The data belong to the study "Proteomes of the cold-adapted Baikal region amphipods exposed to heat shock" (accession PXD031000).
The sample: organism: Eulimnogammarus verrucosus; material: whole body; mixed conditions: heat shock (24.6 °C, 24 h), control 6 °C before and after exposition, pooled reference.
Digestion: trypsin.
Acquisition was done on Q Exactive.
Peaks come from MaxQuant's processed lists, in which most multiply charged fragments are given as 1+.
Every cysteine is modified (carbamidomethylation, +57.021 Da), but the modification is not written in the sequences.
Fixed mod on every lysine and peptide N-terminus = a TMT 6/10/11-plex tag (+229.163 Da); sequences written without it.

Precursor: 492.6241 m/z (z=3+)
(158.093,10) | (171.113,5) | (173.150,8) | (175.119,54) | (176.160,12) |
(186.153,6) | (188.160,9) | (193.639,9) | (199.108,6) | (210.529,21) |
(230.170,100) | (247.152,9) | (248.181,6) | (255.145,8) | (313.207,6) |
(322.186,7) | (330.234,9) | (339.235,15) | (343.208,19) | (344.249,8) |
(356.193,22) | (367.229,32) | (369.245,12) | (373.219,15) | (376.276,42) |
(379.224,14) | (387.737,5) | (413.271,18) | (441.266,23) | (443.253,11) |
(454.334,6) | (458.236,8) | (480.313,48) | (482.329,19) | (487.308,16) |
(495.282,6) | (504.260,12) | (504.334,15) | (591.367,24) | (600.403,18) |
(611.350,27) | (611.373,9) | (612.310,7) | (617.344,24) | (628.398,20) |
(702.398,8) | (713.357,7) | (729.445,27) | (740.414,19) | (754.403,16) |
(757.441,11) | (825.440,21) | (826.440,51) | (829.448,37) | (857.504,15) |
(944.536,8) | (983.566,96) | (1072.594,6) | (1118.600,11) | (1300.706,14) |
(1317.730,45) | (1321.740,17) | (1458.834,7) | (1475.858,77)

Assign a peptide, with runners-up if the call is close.
RLEEQSQK (confidence 99%)

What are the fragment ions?
230.170 -> cleaved tag; 1475.858 -> prec; 376.276 -> y1; 729.445 -> a4; 591.367 -> y3; 628.398 -> b3; 740.414 -> b4-17; 482.329 -> b2-17; 600.403 -> a3; 487.308 -> y2-17; 504.334 -> y2; 379.224 -> b4^2; 757.441 -> b4; 443.253 -> b5^2; 611.373 -> b3-17; 193.639 -> b1^2; 702.398 -> y4-17

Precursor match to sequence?
Expected m/z 492.6243; deviation -0.3 ppm.

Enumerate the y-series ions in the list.
y1, y2 and y3.